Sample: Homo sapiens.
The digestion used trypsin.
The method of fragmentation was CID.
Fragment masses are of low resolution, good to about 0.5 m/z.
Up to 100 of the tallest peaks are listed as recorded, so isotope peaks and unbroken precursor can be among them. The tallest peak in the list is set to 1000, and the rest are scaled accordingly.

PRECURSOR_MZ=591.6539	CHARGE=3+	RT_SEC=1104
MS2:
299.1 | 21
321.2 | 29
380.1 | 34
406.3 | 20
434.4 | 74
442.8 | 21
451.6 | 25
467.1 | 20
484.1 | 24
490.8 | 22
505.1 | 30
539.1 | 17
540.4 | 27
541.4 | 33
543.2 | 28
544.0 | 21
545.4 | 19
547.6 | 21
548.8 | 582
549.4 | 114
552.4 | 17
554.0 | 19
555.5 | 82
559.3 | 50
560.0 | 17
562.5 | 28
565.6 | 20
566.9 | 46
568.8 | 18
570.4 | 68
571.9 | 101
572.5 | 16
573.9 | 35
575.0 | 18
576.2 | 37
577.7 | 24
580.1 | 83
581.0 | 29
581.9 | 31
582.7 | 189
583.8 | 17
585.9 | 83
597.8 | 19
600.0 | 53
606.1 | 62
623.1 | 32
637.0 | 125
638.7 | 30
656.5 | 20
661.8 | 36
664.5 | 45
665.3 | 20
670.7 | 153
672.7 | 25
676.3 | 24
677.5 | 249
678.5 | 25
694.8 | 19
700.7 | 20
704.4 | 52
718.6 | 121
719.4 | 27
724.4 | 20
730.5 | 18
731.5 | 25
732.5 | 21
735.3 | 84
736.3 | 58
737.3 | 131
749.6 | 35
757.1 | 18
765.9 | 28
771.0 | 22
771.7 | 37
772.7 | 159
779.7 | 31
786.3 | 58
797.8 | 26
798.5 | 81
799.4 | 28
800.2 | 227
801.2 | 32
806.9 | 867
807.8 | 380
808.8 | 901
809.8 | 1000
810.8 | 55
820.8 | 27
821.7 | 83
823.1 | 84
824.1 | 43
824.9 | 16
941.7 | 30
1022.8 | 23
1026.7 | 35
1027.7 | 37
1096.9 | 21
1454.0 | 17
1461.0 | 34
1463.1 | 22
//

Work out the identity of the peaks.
{"664.5": "y(4)", "548.8": "y(5)(2+) +K(tmtpro)", "670.7": "y(7)(2+) +QD", "434.4": "b(1) +(tmtpro)-E", "677.5": "b(3) +QD", "555.5": "b(4)(2+) +K(tmtpro)", "637.0": "b(5)(2+) +Y", "718.6": "b(6)(2+) +Y", "800.2": "b(7)(2+) +Y", "406.3": "a(1)", "585.9": "precursor-H2O(3+)", "665.3": "y(4) M+1", "678.5": "b(3) M+1"}

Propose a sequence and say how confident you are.
(tmtpro)-EQDK(tmtpro)YYYR, 99%

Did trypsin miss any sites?
Missed sites: 1, after K4.